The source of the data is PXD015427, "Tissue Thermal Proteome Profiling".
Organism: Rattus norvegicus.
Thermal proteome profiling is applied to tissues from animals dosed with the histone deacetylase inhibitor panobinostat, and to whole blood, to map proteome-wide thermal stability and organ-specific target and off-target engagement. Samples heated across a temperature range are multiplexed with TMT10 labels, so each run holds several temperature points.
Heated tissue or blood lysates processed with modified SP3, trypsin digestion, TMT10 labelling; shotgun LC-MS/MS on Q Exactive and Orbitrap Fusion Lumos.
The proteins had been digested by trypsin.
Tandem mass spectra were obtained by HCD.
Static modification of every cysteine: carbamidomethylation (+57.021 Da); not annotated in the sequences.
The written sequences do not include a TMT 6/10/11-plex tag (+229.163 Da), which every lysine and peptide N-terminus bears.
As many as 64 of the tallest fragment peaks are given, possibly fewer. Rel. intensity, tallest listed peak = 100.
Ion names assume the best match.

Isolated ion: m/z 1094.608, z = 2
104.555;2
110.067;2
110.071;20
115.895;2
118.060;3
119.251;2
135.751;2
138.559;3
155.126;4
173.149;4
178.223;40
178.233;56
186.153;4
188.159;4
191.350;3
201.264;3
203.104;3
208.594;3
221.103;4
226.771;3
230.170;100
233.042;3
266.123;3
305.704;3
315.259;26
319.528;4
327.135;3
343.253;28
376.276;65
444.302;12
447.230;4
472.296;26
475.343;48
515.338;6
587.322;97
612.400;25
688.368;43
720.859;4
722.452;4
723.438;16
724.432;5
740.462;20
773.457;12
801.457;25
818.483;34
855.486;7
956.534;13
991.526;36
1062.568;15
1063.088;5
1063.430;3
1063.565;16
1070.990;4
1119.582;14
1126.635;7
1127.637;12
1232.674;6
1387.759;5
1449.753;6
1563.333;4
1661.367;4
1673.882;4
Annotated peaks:
230.170 → intact tag
587.322 → b3
376.276 → y1
475.343 → y2
688.368 → b4
991.526 → b6
343.253 → b1
472.296 → b2
315.259 → a1
612.400 → y3
801.457 → b5
740.462 → y4
110.071 → immonium H
1063.565 → b7 iso1
723.438 → y4-NH3
1062.568 → b7
1119.582 → b8
956.534 → y6
444.302 → a2
773.457 → a5
1126.635 → y8
855.486 → y5
1232.674 → b9
1387.759 → y10
722.452 → y4-H2O
266.123 → internal QH
Candidate peptides:
* LEDTLW[Trp->Kynurenin]AGLTDQHVK (confidence 0.90)
Modified residues: oxidation to kynurenine on W6
Molecular formula: C92[13C]8H160N22[15N]2O30
Matched intensity: 73%
Bond coverage: 14 of 14
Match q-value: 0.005
Protein: 3-ketoacyl-CoA thiolase, mitochondrial (Acaa2, P13437)
Species: Rattus norvegicus
Precursor neutral mass: 2187.201 Da
Order not fixed by the main ion series: none